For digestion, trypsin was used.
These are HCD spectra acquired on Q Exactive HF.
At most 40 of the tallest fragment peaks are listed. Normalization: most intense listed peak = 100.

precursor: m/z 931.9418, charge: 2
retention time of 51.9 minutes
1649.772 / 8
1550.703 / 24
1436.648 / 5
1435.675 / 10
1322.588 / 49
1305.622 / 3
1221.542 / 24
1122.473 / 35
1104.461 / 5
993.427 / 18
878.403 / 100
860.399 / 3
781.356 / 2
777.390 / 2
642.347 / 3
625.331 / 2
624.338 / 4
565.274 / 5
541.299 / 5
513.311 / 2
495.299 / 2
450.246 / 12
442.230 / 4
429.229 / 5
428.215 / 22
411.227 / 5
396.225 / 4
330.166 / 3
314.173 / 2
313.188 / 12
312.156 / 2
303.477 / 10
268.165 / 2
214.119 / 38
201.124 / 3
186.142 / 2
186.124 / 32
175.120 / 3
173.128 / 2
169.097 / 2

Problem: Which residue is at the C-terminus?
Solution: R, arginine.

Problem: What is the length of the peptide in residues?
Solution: It contains 16 residues.

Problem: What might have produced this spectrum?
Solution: NVVDITVEDPSEDFQR
Confidence: 0.99

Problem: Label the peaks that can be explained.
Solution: int. TV-CO 173.128; y1+ 175.120; a2+ 186.124; int. TV 201.124; b2+ 214.119; int. DIT-H2O 312.156; b3+ 313.188; int. VVD 314.173; int. DIT 330.166; b4+ 428.215; y3+ 450.246; b5+ 541.299; y4+ 565.274; b6-H2O+ 624.338; b6+ 642.347; y6+ 781.356; y7-H2O+ 860.399; y7+ 878.403; y8+ 993.427; y9-H2O+ 1104.461; y9+ 1122.473; y10+ 1221.542; y11+ 1322.588; y12+ 1435.675; y13+ 1550.703; y14+ 1649.772

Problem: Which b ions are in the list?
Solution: b2, b3, b4, b5 and b6.

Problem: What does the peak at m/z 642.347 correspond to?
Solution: m/z 642.347 is labelled b6+, which refers to the first 6 residues (NVVDIT), charge 1+.

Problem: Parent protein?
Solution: Histone acetyltransferase type B catalytic subunit (Q4QQC4), residues 256 to 271 (other genes whose proteins hold it: 1).

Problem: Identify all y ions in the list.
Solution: y1, y3, y4, y6, y7, y8, y9, y10, y11, y12, y13 and y14.